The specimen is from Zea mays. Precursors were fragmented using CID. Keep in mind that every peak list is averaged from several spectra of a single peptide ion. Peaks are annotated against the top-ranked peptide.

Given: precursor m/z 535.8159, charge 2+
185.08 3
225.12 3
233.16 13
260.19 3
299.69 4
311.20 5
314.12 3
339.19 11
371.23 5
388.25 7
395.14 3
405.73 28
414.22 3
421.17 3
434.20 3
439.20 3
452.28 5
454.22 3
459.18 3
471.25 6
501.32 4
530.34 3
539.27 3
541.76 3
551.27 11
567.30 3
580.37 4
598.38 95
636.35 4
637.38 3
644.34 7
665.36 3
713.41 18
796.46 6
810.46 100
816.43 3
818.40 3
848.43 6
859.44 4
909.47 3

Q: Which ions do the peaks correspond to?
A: y2 +IK at 260.19; y3 +Q at 388.25; y4 +L at 501.32; y5 +P at 598.38; y5(2+) at 299.69; y6 +D at 713.41; y7 +P at 810.46; y7(2+) at 405.73; y3-NH3 at 371.23; b6-H2O at 665.36; a2 at 233.16; int. PLQ at 339.19; int. PLQI at 452.28; int. DPLQ at 454.22; int. PDPLQ at 551.27

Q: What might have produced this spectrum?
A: FLPDPLQIK - secure, 99%

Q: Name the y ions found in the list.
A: y2, y3, y4, y5, y6 and y7.

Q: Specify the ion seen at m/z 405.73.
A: m/z 405.73 = y7(2+); the last 7 residues (PDPLQIK), charge 2+.